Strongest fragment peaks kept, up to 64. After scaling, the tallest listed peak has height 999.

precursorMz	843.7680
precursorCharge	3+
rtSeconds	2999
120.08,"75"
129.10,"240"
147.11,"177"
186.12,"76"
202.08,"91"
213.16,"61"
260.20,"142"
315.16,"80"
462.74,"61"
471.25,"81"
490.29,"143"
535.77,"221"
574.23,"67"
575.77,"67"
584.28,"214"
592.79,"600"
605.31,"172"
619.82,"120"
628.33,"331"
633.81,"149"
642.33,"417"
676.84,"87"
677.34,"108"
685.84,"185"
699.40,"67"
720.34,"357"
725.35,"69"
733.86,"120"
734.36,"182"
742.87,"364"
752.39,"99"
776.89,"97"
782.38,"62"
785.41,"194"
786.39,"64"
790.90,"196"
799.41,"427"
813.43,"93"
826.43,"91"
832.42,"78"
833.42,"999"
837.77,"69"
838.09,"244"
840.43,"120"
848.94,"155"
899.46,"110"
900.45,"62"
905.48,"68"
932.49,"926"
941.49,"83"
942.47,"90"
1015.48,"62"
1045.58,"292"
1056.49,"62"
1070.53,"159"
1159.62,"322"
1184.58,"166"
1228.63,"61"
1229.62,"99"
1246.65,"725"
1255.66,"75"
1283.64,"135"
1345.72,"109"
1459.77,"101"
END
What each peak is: {"y7": 833.42, "y8": 932.49, "y11": 1246.65, "b9^2": 592.79, "b13^2": 799.41, "b10^2": 642.33, "b12^2": 742.87, "y6": 720.34, "y10": 1159.62, "y9": 1045.58, "p-NH3^3": 838.09, "y1-H2O": 129.10, "b8^2": 535.77, "b9-NH3^2": 584.28, "b13-NH3^2": 790.90, "b11^2": 685.84, "b12-NH3^2": 734.36, "y1": 147.11, "y5": 605.31, "b9": 1184.58, "b8": 1070.53, "b14^2": 848.94, "b10-NH3^2": 633.81, "y4": 490.29, "y2": 260.20, "b10": 1283.64, "b12-H2O^2": 733.86, "b14-NH3^2": 840.43, "y12": 1345.72, "b11-NH3^2": 677.34, "y13": 1459.77, "y11-NH3": 1229.62, "b6": 813.43, "SN internal": 202.08, "b11-H2O^2": 676.84, "b7": 941.49, "b7^2": 471.25, "SNL internal": 315.16, "a10": 1255.66, "p-H2O^3": 837.77, "b15^2": 905.48, "b5": 699.40, "y14-NH3^2": 786.39, "y11-H2O": 1228.63, "LV internal": 213.16}
Peptide matches:
- KWRVENQENVSNLVIDDTELK, secure, 99%
Molecular formula: C109H177N31O38 | Calculated monoisotopic mass: 2528.2871 Da | Precursor error: -1.9 ppm | Explained intensity: 84% | Cleavages seen: 15 of 20 | From protein: Adenylyl cyclase-associated protein 1 (Cap1, P40124) | Residues: 327-347 | Protein's organism: Mus musculus | Precursor neutral mass: 2528.282 Da | Order not shown by the fragments: K1-E5, T18-E19

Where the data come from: Species listed for the study: Homo sapiens and Mus musculus. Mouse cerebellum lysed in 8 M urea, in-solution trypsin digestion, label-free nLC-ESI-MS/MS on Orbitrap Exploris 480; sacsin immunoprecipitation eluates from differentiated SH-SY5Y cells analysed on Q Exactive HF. Enzyme used for proteolysis: trypsin. MS/MS fragmentation: HCD.